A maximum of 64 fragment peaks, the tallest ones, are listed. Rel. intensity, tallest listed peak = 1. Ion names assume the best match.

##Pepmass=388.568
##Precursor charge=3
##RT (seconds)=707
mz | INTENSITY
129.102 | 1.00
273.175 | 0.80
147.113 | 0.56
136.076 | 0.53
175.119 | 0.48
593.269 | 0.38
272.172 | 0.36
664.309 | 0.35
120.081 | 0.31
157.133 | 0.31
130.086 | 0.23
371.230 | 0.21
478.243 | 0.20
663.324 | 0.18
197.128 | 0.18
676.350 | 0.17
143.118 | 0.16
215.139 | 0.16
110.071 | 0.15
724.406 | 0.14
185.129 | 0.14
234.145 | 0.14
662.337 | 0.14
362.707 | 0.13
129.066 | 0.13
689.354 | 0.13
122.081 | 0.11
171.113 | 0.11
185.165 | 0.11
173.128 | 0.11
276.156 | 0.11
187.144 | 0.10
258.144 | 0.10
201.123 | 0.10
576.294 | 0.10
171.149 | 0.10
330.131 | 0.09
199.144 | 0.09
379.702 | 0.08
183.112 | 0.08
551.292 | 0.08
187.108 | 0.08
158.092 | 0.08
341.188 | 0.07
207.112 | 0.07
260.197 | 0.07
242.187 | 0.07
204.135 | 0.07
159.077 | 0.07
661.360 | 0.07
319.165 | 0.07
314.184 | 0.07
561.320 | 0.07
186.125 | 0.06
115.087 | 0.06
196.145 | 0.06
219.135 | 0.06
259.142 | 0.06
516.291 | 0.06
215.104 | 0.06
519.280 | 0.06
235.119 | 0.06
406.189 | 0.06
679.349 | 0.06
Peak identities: 147.113: y1; 314.184: y6^2+; 724.406: y7; 362.707: y7^2+; 129.066: b2; 129.102: y1-H2O; 130.086: y1-NH3; 110.071: Imm-H
Sequence: GAVVLPHGTGKK
Reliability: 90%
Other candidates: none
Modifications: none
Matched intensity: 23%
Bond coverage: 4 of 11
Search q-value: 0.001
Precursor neutral mass: 1162.682 Da
Order taken from the database: G1-A2, V3-L5, H7-K11

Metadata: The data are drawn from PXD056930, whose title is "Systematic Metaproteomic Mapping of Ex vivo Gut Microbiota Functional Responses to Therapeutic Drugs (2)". Sample details: organism: human gut metagenome; material: feces (ex vivo cultured gut microbiota). Proteolytic enzyme: trypsin. How were the spectra acquired? On Orbitrap Exploris 480, using HCD.